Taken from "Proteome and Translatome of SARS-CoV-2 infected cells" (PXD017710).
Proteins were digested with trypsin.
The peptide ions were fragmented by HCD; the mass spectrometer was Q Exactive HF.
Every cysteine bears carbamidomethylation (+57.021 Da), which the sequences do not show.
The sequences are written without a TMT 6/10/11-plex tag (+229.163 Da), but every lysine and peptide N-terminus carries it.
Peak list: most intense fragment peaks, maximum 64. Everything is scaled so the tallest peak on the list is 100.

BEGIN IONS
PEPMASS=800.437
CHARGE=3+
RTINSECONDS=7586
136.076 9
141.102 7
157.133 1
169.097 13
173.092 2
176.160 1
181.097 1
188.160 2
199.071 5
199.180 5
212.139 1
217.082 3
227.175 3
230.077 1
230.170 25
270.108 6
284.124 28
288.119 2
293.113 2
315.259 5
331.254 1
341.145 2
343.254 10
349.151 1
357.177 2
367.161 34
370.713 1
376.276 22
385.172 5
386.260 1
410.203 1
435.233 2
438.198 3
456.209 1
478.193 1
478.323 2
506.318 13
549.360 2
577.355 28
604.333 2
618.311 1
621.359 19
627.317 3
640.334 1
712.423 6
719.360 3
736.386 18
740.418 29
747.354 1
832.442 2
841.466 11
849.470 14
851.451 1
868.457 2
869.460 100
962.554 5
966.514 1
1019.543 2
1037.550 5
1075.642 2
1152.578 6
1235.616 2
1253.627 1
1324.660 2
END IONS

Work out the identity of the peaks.
- 376.28: y1 +K
- 621.36: y3 +NM
- 736.39: y4 +D
- 849.47: y5 +L
- 962.55: y6 +L
- 1075.64: y7 +L
- 343.25: b1 +L
- 506.32: b2 +Y
- 577.36: b3 +A
- 740.42: b4 +Y
- 869.46: b5 +E
- 966.51: b6 +P
- 1037.55: b7 +A
- 1152.58: b8 +D
- 1253.63: b9 +T
- 1324.66: b10 +A
- 604.33: y3-NH3
- 719.36: y4-NH3
- 832.44: y5-NH3
- 851.45: b5-H2O
- 1019.54: b7-H2O
- 1235.62: b9-H2O
- 315.26: a1
- 478.32: a2
- 549.36: a3
- 712.42: a4
- 841.47: a5
- 141.10: internal PA-CO
- 169.10: internal PA
- 173.09: internal TA
- 199.07: internal DT-H2O
- 199.18: internal LL-CO
- 217.08: internal DT
- 227.18: internal LL
- 230.08: internal DN
- 270.11: internal ADT-H2O
- 284.12: internal PAD
- 288.12: internal ADT
- 293.11: internal YE
- 385.17: internal PADT
- 456.21: internal PADTA
- 136.08: imm(Y)
- 230.17: whole tag

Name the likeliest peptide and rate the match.
LYAYEPADTALLLDNMK
Est. probability: 0.99

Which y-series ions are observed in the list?
y1, y3, y4, y5, y6 and y7.

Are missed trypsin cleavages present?
None present.